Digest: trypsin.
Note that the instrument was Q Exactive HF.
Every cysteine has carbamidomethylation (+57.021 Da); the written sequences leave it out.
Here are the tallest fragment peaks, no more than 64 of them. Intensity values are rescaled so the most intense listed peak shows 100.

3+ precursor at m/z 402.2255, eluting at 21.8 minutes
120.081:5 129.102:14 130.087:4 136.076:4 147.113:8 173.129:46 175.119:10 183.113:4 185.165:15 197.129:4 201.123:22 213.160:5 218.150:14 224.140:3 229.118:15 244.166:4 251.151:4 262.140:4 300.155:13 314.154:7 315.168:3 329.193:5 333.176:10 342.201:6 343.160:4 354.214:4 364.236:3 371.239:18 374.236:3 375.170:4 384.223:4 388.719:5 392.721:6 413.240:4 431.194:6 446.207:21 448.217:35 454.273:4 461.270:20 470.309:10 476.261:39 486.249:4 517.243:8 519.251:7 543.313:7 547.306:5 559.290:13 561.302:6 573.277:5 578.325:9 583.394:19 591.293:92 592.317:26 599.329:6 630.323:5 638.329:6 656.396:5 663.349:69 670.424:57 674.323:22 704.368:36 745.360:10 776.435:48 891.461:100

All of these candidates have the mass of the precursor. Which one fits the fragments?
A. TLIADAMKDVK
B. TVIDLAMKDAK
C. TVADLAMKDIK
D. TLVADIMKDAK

The answer is TVIDLAMKDAK, option B.

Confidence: 99%
Interpreted peaks: 891.46: y8, 663.35: y6, 776.44: y7, 173.13: a2, 592.32: y5, 201.12: b2, 446.21: internal AMKD, 461.27: y4, 129.10: y1-H2O, 218.15: y2, 300.16: internal DLA, 333.18: y3, 147.11: y1, 431.19: internal DLAM, 342.20: internal IDL, 388.72: y7^2, 413.24: internal IDLA, 130.09: y1-NH3, 183.11: b2-H2O, 375.17: internal MKD, 315.17: y3-H2O
Probably co-isolated: MSLVPVR/2 at m/z 401.24, with 175.12: y1, 371.24: y3, 470.31: y4, 583.39: y5, 670.42: y6